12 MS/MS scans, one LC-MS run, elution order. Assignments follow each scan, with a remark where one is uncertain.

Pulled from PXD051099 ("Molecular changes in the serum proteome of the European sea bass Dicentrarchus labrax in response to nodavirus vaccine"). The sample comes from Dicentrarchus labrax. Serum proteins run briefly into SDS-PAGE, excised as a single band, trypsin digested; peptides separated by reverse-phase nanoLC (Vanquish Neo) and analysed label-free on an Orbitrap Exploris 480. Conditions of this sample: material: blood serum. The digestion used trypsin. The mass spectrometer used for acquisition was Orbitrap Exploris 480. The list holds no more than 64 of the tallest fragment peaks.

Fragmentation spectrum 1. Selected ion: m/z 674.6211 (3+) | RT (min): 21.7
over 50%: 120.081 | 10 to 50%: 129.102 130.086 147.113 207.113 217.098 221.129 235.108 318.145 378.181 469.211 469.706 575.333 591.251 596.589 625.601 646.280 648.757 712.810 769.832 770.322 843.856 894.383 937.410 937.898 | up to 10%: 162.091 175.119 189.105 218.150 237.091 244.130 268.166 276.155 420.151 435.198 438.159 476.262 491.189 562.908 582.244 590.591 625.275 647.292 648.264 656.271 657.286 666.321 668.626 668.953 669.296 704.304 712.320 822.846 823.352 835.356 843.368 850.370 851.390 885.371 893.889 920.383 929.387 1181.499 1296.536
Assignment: FSTFDKDQDSSDRN[Deamidated]C[Carbamidomethyl]AK
ID confidence: 50%
Competing matches: FSTFDKDQ[Deamidated]DSSDRNC[Carbamidomethyl]AK (45%)
Same sequence; the site is what is uncertain.
Annotated peaks for the first candidate:
immonium F 120.081
y1-H2O 129.102
y1-NH3 130.086
y1 147.113
a2 207.113
b2-H2O 217.098
y2 218.150
b2 235.108
int(DK) 244.130
b3-H2O 318.145
y3 378.181
y8++ 469.706
y14+++ 562.908
y10-H2O++ 582.244
y10++ 591.251
y15+++ 596.589
y16+++ 625.601
y11++ 648.757
p-H2O+++ 668.626
p-NH3+++ 668.953
y12-NH3++ 704.304
y12++ 712.810
y13++ 770.322
b14++ 822.846
b14++ isotope 823.352
y14-NH3++ 835.356
y14++ 843.856
y15-H2O++ 885.371
y15++ 894.383
y8-H2O 920.383
y16++ 937.898
y10 1181.499

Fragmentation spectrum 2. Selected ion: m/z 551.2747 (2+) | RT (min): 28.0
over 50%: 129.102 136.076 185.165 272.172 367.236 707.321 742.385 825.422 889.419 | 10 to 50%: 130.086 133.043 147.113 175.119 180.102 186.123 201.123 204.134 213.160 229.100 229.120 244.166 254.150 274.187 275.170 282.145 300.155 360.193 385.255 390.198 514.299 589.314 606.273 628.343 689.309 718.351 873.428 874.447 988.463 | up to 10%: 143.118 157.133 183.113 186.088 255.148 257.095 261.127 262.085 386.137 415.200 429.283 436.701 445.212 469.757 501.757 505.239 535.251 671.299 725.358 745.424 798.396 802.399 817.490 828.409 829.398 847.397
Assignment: IDAIT[Dehydrated]TDDAGK
ID confidence: 85%
Competing matches: another sequence or form (15%)
Annotated peaks:
y1-H2O 129.102
y1-NH3 130.086
y1 147.113
y2-H2O 186.123
a2 201.123
y2 204.134
b2 229.120
y3 275.170
b3-H2O 282.145
b3 300.155
y4 390.198
y6 606.273
y7-H2O 671.299
y7 689.309
y8 802.399
y9 873.428
y10 988.463

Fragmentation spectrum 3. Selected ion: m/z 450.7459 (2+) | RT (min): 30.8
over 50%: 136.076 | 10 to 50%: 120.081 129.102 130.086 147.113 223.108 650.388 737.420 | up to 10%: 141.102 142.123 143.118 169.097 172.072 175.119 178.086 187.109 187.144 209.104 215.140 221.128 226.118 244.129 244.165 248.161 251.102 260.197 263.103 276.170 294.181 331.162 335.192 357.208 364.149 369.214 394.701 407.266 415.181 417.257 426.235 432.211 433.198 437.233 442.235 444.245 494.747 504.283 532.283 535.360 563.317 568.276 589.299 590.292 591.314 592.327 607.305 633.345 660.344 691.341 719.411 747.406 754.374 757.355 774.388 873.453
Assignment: YSDKLFK
ID confidence: 99%
Competing matches: none
Annotated peaks:
immonium F 120.081
y1-H2O 129.102
y1-NH3 130.086
immonium Y 136.076
y1 147.113
a2 223.108
int(DK) 244.129
b2 251.102
y2-H2O 276.170
y2 294.181
int(SDK) 331.162
y6++ 369.214
y3 407.266
p-NH3++ 442.235
int(SDKL) 444.245
int(DKLF) 504.283
y4 535.360
b5-H2O 589.299
b5 607.305
y5 650.388
y6-H2O 719.411
y6 737.420
b6 754.374

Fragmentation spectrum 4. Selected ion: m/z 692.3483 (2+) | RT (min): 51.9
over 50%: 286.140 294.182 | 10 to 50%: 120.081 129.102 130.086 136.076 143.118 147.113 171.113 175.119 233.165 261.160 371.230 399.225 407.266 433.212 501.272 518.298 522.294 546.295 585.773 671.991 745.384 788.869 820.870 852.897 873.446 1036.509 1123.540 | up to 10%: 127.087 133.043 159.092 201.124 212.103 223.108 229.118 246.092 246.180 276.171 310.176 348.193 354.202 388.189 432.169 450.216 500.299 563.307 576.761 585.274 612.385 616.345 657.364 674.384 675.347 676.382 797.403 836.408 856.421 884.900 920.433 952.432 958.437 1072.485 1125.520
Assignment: LFSYQEQALQ[Deamidated]R
ID confidence: 55%
Competing matches: LFSYQEQ[Deamidated]ALQR (35%)
Same sequence; the site is what is uncertain.
Annotated peaks for the first candidate:
immonium F 120.081
immonium Y 136.076
y1 175.119
a2 233.165
b2 261.160
b3 348.193
y5 616.345
y6 745.384
y7-NH3 856.421
y7 873.446
y8 1036.509
y9 1123.540

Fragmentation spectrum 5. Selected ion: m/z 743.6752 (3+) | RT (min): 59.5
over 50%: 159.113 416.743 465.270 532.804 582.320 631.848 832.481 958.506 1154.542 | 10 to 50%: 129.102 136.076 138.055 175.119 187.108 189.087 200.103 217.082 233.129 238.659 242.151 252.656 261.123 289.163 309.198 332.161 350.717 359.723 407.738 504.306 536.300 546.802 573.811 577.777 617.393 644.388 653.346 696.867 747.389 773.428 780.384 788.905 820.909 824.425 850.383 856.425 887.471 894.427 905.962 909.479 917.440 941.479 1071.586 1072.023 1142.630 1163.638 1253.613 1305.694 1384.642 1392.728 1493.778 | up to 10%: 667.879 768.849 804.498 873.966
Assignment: TSQNVYNN[Deamidated]NYLHWYQQR
ID confidence: 30%
Competing matches: TSQNVYN[Deamidated]NNYLHWYQQR (25%); TSQNVYNNN[Deamidated]YLHWYQQR (20%); another sequence or form (25%)
Same sequence; the site is what is uncertain.
Annotated peaks for the first candidate:
immonium Y 136.076
y1 175.119
b2 189.087
y11++ 768.849
y5 780.384
y12++ 850.383
y6 917.440

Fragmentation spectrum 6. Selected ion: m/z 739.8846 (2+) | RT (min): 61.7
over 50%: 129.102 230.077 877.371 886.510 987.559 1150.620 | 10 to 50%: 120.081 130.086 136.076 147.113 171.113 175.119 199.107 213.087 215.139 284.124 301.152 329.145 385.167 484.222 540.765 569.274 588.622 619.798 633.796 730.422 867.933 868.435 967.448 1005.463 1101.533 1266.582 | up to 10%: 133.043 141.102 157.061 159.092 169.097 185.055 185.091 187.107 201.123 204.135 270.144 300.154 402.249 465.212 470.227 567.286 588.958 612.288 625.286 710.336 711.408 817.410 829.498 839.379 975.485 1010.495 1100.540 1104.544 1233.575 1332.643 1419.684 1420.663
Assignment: NN[Deamidated]VYTGVSQIQVR
ID confidence: 70%
Competing matches: N[Deamidated]NVYTGVSQIQVR (30%)
Same sequence; the site is what is uncertain.
Annotated peaks for the first candidate:
immonium Y 136.076
y1 175.119
b2 230.077
a3 301.152
b3 329.145
y3 402.249
y6 730.422
y7 829.498
y8 886.510
y9 987.559
y10 1150.620

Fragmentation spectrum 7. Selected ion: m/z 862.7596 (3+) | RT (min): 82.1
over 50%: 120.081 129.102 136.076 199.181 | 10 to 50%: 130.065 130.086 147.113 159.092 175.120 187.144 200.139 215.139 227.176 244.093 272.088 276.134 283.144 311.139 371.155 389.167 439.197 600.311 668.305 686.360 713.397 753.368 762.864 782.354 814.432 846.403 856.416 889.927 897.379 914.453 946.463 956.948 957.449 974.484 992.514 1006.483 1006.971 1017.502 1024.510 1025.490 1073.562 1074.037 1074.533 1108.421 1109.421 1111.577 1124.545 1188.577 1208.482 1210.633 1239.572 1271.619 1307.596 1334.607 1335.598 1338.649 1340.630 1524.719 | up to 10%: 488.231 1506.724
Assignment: YFQVGVLSWGIM[Oxidation]DVC[Carbamidomethyl]KPQNTAR with an M+1 precursor
ID confidence: 99%
Competing matches: none
Annotated peaks:
immonium F 120.081
immonium Y 136.076
immonium W 159.092
y1 175.120
a2 283.144
b2 311.139
b3 439.197
y11++ 668.305
y6 686.360
y13++ 753.368
y14++ 846.403
p-H2O+++ 856.416
y15++ 889.927
y16++ 946.463
y8-NH3 957.449
y8 974.484
y18-CH4SO++ 992.514
y18++ 1024.510
y9 1073.562
y19++ 1074.037
y19++ isotope 1074.533
y10 1188.577
y11-CH4SO 1271.619
y11 1335.598

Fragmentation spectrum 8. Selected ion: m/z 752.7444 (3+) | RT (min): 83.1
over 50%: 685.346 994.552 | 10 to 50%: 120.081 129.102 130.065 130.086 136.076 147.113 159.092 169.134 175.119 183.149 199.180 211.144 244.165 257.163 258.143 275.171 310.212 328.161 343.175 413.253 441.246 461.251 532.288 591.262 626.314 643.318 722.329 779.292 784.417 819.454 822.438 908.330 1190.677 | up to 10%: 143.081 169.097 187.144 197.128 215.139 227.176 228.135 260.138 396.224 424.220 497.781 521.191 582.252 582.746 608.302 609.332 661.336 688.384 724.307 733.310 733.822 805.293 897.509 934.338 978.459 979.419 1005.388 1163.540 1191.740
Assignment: AAANIPAIQTDPVPLVPVC[Carbamidomethyl]PGR
ID confidence: 90%
Competing matches: none
Annotated peaks:
b2 143.081
y1 175.119
int(VPL) 310.212
b4 328.161
y6++ 343.175
int(ANIP) 396.224
a5 413.253
b5-NH3 424.220
b5 441.246
y9++ 497.781
b7 609.332
int(PAIQTD) 626.314
y6 685.346
y7 784.417
y8 897.509
y9 994.552
y11 1190.677

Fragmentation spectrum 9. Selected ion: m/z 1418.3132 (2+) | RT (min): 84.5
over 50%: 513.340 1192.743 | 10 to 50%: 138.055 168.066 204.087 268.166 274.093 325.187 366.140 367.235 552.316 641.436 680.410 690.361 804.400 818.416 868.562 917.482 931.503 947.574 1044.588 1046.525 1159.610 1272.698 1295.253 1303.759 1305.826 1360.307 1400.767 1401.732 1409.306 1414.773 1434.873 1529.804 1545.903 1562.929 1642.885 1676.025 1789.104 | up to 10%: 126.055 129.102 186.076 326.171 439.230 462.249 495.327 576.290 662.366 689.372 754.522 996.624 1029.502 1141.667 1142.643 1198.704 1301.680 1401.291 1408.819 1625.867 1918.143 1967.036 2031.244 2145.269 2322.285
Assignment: DIPINHNLELIQELPVQNLKPAVVK with an M+1 precursor
ID confidence: 99%
Competing matches: none
Annotated peaks:
y1-H2O 129.102
int(PAV) 268.166
int(PIN) 325.187
b3 326.171
int(PAVV) 367.235
int(PVQN) 439.230
int(PINH) 462.249
y5 513.340
int(PVQNL) 552.316
int(PINHN) 576.290
y6 641.436
a6 662.366
int(PVQNLK) 680.410
int(PINHNL) 689.372
b6 690.361
y7 754.522
b7 804.400
y8 868.562
b8 917.482
y9 996.624
b9-NH3 1029.502
b9 1046.525
y20++ 1141.667
b10 1159.610
y11 1192.743
y21++ 1198.704
b11 1272.698
y23-NH3++ 1295.253
y23++ 1303.759
y12 1305.826
y24++ 1360.307
b12 1400.767
p-H2O++ 1408.819
p-NH3++ 1409.306
y13 1434.873
b13 1529.804
y14-NH3 1545.903
y14 1562.929
b14-NH3 1625.867
b14 1642.885
y15 1676.025
y16 1789.104
y17 1918.143
y18 2031.244
y19 2145.269
b20 2322.285

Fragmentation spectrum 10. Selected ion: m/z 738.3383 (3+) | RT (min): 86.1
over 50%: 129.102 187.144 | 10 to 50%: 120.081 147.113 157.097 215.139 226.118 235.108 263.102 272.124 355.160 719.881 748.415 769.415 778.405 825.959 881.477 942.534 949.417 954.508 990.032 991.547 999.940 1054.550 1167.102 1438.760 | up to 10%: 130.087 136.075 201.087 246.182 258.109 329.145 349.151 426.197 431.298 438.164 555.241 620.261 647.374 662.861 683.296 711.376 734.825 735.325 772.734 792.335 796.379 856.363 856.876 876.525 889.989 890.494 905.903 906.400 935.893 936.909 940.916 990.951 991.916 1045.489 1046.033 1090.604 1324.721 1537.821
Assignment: TLTSVQDFNLFSSEAYGPAK and a calcium ion in place of two protons (+37.947 Da), position not fixed by the fragments
ID confidence: 40%
Competing matches: another sequence or form (60%)
Annotated peaks:
immonium F 120.081
y1-H2O 129.102
y1-NH3 130.087
immonium Y 136.075
y1 147.113
a2 187.144
b2 215.139
int(GPA) 226.118
y13++ 734.825
y13++ isotope 735.325
y14++ 792.335
y15++ 856.363
y16++ 905.903
y16++ isotope 906.400
y17++ 949.417
y18++ 999.940

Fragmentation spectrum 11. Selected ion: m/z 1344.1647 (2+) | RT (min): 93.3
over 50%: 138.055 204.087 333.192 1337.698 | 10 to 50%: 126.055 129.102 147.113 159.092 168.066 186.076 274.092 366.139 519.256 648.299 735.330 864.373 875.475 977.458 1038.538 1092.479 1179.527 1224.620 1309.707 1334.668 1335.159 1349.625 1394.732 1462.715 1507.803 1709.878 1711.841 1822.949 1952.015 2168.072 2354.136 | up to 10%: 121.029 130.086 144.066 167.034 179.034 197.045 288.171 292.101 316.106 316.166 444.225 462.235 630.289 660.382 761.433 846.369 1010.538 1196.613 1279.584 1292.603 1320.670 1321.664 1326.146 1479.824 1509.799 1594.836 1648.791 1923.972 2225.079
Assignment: RIGGLYTNYWIGLSDIESEGEWK with an M+1 precursor
ID confidence: 99%
Competing matches: none
Annotated peaks:
y1-H2O 129.102
y1-NH3 130.086
y1 147.113
immonium W 159.092
y2-NH3 316.166
y2 333.192
y3-H2O 444.225
y3 462.235
y4 519.256
y5-H2O 630.289
y5 648.299
b6 660.382
y6 735.330
b7 761.433
y7-H2O 846.369
y7 864.373
b8 875.475
y8 977.458
a9 1010.538
b9 1038.538
y9 1092.479
y10 1179.527
b10 1224.620
y11 1292.603
a11 1309.707
b11-NH3 1320.670
b11-NH3 isotope 1321.664
p-H2O++ 1334.668
p-NH3++ 1335.159
b11 1337.698
y12 1349.625
b12 1394.732
y13 1462.715
b13 1507.803
b14 1594.836
y14 1648.791
b15 1709.878
b16 1822.949
b17 1952.015
b19 2168.072
b20 2225.079
b21 2354.136

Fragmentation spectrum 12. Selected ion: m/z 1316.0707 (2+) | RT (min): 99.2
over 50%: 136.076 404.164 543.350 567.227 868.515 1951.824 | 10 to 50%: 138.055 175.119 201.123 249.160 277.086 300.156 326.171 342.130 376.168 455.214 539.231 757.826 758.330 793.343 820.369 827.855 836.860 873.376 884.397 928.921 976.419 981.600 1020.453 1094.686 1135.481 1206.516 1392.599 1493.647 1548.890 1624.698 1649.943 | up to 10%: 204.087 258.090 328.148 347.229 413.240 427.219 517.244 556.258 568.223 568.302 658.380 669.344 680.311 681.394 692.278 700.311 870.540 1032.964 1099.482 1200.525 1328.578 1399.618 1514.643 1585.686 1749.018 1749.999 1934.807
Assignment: C[Pyro-carbamidomethyl]FIYIPTEMTWADAEKNC[Carbamidomethyl]QDR
ID confidence: 70%
Competing matches: another sequence or form (30%)
Annotated peaks:
immonium Y 136.076
y1 175.119
int(PTE) 328.148
a3 376.168
b3 404.164
a4 539.231
b4 567.227
b5 680.311
y5 692.278
y6 820.369
y16++ 976.419
y8 1020.453
y17++ 1032.964
y9 1135.481
y10 1206.516
y11 1392.599
y12 1493.647
y13 1624.698
y16-NH3 1934.807
y16 1951.824